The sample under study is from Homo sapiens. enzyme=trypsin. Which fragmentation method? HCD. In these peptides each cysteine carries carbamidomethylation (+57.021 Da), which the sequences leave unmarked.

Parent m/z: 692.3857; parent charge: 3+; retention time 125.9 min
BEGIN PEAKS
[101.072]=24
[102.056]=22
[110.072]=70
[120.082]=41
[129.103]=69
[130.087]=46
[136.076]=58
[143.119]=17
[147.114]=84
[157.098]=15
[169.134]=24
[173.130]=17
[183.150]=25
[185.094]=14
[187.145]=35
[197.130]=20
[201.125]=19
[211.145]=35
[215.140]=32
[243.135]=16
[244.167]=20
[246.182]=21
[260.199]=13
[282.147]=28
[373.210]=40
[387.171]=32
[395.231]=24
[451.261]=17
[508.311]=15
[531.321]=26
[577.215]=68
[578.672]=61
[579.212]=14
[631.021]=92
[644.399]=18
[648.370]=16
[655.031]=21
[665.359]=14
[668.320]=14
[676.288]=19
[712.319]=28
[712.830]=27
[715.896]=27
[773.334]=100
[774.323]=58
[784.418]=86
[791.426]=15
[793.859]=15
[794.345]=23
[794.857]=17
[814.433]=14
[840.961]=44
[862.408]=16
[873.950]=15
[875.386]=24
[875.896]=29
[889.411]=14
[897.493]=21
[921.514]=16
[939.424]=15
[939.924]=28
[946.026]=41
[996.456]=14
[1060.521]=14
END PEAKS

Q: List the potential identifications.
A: [+42.0106]-AAPLLHTRLPGDAAASSSAVK - firm

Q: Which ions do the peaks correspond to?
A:
Imm-H 110.07
y1-H2O 129.10
y1-NH3 130.09
y1 147.11
a2 157.10
b2 185.09
y2 246.18
b3 282.15
b4 395.23
b5 508.31
y19 3+ 631.02
y14 2+ 665.36
y15 2+ 715.90
y16 2+ 784.42
y9 791.43
y17 2+ 840.96
y10-NH3 889.41
y18 2+ 897.49
y19 2+ 946.03
y12 1060.52